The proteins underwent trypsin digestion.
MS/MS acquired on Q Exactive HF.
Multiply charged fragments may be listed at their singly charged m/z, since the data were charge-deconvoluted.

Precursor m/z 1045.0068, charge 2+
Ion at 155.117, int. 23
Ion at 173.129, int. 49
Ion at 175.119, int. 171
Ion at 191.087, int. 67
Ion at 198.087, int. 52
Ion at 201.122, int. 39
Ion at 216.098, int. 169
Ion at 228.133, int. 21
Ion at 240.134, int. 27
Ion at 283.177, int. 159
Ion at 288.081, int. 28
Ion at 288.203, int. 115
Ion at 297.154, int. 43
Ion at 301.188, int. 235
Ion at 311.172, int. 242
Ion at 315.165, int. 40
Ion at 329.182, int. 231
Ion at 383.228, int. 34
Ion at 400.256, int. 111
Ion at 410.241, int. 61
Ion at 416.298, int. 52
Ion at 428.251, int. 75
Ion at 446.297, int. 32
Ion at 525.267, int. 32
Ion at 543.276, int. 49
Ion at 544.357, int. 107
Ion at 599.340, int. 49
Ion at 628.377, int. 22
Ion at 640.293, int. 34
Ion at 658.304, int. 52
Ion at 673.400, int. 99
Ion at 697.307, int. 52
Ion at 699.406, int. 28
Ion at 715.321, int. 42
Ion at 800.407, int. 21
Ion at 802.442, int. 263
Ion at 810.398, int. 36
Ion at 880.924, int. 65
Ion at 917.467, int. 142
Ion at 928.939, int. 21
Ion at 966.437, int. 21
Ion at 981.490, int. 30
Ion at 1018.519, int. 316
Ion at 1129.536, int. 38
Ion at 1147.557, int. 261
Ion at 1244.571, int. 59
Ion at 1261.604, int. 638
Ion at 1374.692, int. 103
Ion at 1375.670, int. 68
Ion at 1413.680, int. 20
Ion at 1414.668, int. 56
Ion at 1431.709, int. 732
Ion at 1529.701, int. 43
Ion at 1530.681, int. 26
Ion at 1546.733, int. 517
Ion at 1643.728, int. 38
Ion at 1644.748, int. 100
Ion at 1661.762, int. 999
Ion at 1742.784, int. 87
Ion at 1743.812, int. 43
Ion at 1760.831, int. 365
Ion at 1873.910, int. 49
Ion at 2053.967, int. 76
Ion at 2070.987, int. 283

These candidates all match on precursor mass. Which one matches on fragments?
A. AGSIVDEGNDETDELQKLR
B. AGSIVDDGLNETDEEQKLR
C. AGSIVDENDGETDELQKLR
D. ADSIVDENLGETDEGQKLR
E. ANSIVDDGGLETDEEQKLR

Chosen: B (AGSIVDDGLNETDEEQKLR). The b and y ions that match come to 13 for A, 23 for B, 13 for C, 5 for D and 11 for E.

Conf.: very high, 99%
Annotated peaks:
| m/z | ion |
|---|---|
| 173.129 | internal SI-CO |
| 175.119 | y1+ |
| 198.087 | b3-H2O+ |
| 201.122 | internal SI |
| 216.098 | b3+ |
| 228.133 | internal LN |
| 288.081 | internal DDG |
| 288.203 | y2+ |
| 301.188 | a4+ |
| 311.172 | b4-H2O+ |
| 329.182 | b4+ |
| 400.256 | a5+ |
| 410.241 | b5-H2O+ |
| 416.298 | y3+ |
| 428.251 | b5+ |
| 525.267 | b6-H2O+ |
| 543.276 | b6+ |
| 544.357 | y4+ |
| 640.293 | b7-H2O+ |
| 658.304 | b7+ |
| 673.400 | y5+ |
| 715.321 | b8+ |
| 802.442 | y6+ |
| 810.398 | b9-H2O+ |
| 880.924 | y15++ |
| 917.467 | y7+ |
| 928.939 | y16-NH3++ |
| 1018.519 | y8+ |
| 1147.557 | y9+ |
| 1244.571 | y10-NH3+ |
| 1261.604 | y10+ |
| 1374.692 | y11+ |
| 1431.709 | y12+ |
| 1529.701 | y13-NH3+ |
| 1546.733 | y13+ |
| 1644.748 | y14-NH3+ |
| 1661.762 | y14+ |
| 1743.812 | y15-NH3+ |
| 1760.831 | y15+ |
| 1873.910 | y16+ |